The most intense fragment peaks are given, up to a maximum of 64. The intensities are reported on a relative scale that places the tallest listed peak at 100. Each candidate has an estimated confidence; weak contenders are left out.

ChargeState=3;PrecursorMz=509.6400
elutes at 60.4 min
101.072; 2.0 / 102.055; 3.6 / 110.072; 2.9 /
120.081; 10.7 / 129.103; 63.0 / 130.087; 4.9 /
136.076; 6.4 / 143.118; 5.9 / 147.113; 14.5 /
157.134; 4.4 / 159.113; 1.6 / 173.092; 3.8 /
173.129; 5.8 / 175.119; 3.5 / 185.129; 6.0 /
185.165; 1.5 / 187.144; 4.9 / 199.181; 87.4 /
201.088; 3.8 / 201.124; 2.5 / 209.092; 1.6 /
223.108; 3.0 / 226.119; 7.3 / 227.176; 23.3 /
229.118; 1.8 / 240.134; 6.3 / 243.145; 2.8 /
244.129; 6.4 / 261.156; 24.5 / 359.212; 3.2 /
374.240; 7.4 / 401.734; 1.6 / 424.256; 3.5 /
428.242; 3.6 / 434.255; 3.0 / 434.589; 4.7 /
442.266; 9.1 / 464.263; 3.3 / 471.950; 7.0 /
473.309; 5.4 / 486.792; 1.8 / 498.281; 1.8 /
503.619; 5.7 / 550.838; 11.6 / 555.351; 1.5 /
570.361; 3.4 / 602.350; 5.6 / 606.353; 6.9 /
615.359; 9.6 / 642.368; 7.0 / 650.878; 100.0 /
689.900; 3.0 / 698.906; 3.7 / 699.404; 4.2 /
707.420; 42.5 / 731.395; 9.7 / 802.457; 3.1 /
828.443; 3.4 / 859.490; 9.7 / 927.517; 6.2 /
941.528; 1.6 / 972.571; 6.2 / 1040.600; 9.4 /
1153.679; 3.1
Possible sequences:
1. LLAEKLKEEVINK - 90%
Modified residues: none
Elemental formula: C69H123N17O21
Calculated mass: 1525.9079 Da
Cleavages seen: 12 of 12
Order not shown by the fragments: none
Fragment annotation:
- Imm-E, 102.055
- y1-H2O, 129.103
- y1-NH3, 130.087
- y1, 147.113
- internal LA-CO, 157.134
- internal AE-CO, 173.092
- internal LA, 185.129
- a2, 199.181
- internal AE, 201.088
- internal EV-CO, 201.124
- b2, 227.176
- internal EV, 229.118
- y2-H2O, 243.145
- y2-NH3, 244.129
- y2, 261.156
- y3, 374.240
- y11^3, 434.255
- y11^3 M+1, 434.589
- internal LAEK, 442.266
- y12^3, 471.950
- y4, 473.309
- y8^2, 486.792
- y9^2, 550.838
- b5, 555.351
- y5, 602.350
- y10-H2O^2, 606.353
- y10^2, 615.359
- y11-NH3^2, 642.368
- y11^2, 650.878
- y12-NH3^2, 698.906
- y12-NH3^2 M+1, 699.404
- y12^2, 707.420
- y6, 731.395
- y7, 859.490
- y8, 972.571
- b10, 1153.679

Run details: Species: Homo sapiens. The sample: strain: K562; material: cytoplasmic fraction; extract: total protein; method: nanoLC-MS/MS Q Exactive Plus, data-dependent; fraction: unfractionated. The proteins had been digested by trypsin. For these spectra the fragmentation method was HCD.